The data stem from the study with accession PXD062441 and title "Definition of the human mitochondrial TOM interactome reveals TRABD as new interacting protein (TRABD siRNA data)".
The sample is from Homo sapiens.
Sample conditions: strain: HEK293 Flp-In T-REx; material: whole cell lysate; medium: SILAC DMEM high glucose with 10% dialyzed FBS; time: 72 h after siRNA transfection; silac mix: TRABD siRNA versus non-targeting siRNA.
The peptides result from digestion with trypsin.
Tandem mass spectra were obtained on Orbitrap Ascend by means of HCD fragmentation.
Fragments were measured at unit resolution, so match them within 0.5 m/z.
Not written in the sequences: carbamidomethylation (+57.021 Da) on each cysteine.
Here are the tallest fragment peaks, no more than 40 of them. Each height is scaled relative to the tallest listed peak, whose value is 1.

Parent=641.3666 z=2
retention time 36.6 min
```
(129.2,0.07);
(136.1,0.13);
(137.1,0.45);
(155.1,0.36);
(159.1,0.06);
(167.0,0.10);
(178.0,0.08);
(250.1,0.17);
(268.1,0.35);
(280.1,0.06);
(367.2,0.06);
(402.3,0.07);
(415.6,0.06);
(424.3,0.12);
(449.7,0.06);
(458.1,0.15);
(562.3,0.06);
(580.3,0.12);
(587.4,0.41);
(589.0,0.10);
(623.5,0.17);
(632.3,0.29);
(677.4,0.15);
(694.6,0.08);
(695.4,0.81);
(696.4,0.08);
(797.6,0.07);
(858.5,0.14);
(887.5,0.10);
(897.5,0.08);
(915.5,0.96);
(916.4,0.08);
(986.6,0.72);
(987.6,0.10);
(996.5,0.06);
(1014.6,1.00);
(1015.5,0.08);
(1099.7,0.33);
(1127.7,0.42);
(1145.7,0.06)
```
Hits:
1) R[+10.0083]TIAQDYGVLK[+8.0142] [0.99]
Elemental formula: C44[13C]12H94N10[15N]6O17
Theoretical neutral mass: 1280.7208 Da
Mass error: -1.6 ppm
Intensity explained: 73%
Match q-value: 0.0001
Protein match: Peroxiredoxin-1 (PRDX1, Q06830)
Observed mass: 1280.719 Da
Fragment assignments: {"155.1": "y1", "367.2": "y3", "424.3": "y4", "587.4": "y5", "1014.6": "y9", "580.3": "b5", "695.4": "b6", "858.5": "b7", "915.5": "b8", "1127.7": "b10", "137.1": "y1-18", "250.1": "b2-18", "562.3": "b5-18", "677.4": "b6-18", "897.5": "b8-18", "887.5": "a8", "268.1": "b2 or y2", "632.3": "p-18^2+", "136.1": "Imm-Y", "696.4": "b6 13C", "916.4": "b8 13C", "1015.5": "y9 13C"}